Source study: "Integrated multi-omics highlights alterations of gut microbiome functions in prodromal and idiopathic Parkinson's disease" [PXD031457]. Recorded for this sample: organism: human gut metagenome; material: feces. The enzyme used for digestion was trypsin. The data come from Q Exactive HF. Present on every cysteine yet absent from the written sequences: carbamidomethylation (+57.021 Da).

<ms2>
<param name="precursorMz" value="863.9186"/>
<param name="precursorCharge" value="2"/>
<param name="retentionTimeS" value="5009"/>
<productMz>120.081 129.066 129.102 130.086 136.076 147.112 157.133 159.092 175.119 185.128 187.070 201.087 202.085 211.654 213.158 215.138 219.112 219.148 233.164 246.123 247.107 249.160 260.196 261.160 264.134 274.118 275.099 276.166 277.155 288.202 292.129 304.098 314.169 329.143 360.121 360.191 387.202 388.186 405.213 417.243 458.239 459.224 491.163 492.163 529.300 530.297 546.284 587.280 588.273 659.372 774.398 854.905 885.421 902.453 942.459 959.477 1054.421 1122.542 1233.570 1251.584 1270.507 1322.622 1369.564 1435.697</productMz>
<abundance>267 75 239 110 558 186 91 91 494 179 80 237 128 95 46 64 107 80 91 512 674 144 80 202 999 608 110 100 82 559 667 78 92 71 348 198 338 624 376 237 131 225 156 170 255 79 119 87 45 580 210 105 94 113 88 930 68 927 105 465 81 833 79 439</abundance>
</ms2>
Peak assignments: 136.076 -> immonium Y | 157.133 -> internal IA-CO | 175.119 -> y1 | 185.128 -> internal IA | 201.087 -> internal AE | 249.160 -> internal YI-CO | 264.134 -> a2 | 274.118 -> b2-H2O | 275.099 -> b2-NH3 | 277.155 -> internal YI | 288.202 -> y2 | 292.129 -> b2 | 314.169 -> internal IAE | 387.202 -> b3-H2O | 388.186 -> b3-NH3 | 405.213 -> b3 | 417.243 -> y3 | 458.239 -> b4-H2O | 459.224 -> b4-NH3 | 546.284 -> y4 | 587.280 -> b5-H2O | 659.372 -> y5 | 774.398 -> y6 | 854.905 -> precursor-H2O(2+) | 885.421 -> y7-NH3 | 902.453 -> y7 | 942.459 -> y8-NH3 | 959.477 -> y8 | 1122.542 -> y9 | 1233.570 -> y10-H2O | 1251.584 -> y10 | 1322.622 -> y11 | 1435.697 -> y12
Matches:
1. QYIAEYGQDLEEIR [99%]
Mods: none; Chemical formula: C76H115N19O27; Theoretical neutral mass: 1725.8210 Da; Error: +1.0 ppm; Matched intensity: 71%; Bond coverage: 12 of 13; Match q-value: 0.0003; Order not fixed by the main ion series: Q1-Y2